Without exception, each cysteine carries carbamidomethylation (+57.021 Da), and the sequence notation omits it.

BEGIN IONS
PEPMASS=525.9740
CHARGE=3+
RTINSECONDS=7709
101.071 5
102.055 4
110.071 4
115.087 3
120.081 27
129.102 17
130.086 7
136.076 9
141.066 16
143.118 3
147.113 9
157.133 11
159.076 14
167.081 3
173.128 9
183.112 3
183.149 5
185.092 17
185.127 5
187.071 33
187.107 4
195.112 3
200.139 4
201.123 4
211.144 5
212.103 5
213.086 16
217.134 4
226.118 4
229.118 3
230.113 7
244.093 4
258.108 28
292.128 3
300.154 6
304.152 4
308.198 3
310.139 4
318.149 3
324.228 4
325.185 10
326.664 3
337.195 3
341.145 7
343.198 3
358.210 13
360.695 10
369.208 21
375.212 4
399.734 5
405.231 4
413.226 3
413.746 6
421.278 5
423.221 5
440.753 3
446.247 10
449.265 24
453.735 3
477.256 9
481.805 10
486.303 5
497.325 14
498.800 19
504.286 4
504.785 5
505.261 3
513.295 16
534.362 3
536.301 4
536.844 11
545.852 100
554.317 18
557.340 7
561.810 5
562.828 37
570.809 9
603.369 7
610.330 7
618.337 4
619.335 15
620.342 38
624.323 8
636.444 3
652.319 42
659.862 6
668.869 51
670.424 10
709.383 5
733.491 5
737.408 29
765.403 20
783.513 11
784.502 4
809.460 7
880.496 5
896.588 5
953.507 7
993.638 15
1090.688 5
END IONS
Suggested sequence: ADALDPPLLIAKPNK
Estimated probability: 99%
PTMs: none
Calculated mass: 1574.9032 Da
Explained intensity: 33%
Bonds covered: 12 of 14
Protein's organism: Homo sapiens
Observed mass: 1574.900 Da
Identified fragments:
  129.102 y1-H2O
  130.086 y1-NH3
  147.113 y1
  159.076 a2
  187.071 b2
  230.113 a3
  258.108 b3
  300.154 int DAL
  308.198 int PPL
  310.139 int DPP
  324.228 int PLL
  358.210 y3
  421.278 int PPLL
  423.221 int LDPP
  486.303 y4
  497.325 y9++
  534.362 int PPLLI
  545.852 y10++
  557.340 y5
  603.369 y11++
  636.444 int PLLIAK
  670.424 y6
  783.513 y7
  896.588 y8
  993.638 y9
  1090.688 y10

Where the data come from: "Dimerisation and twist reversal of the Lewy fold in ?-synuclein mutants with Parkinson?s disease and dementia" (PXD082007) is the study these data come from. Material from Homo sapiens was analysed. The sample: material: brain; extract: sarkosyl-insoluble fraction; method: label-free LC-MS/MS, Q Exactive Plus. Proteolytic enzyme: trypsin. The spectra were recorded with HCD fragmentation.